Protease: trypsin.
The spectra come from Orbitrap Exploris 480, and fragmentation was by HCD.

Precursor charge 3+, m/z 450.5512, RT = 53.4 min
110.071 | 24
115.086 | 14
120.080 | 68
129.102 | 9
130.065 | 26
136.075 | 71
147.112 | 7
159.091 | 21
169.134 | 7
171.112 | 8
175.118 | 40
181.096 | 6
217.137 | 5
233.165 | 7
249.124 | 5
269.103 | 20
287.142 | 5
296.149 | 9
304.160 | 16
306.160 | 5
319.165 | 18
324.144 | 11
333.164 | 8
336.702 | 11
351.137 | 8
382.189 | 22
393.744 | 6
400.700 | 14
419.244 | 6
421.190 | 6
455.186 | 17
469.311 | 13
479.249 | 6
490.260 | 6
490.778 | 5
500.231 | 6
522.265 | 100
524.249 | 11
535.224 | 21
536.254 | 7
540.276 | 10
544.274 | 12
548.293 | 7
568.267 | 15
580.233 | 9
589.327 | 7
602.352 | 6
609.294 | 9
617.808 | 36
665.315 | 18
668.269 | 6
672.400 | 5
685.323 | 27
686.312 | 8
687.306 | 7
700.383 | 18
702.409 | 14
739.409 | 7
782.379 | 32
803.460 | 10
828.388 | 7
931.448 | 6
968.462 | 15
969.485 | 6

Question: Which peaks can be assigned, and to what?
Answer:
ion	m/z
y1	175.118
y2	304.160
y4	522.265
y5	685.323
y6	782.379
y7	968.462
b3	382.189
b4	568.267
b5	665.315
b5^2+	333.164
b6	828.388
a2	217.137
a4	540.276
internal-MH	269.103
internal-HW-28	296.149
internal-HW	324.144
internal-MHW	455.186
Imm-H	110.071
Imm-F	120.080
Imm-Y	136.075
Imm-W	159.091

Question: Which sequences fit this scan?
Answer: LMHWPYAFER (confidence 99%)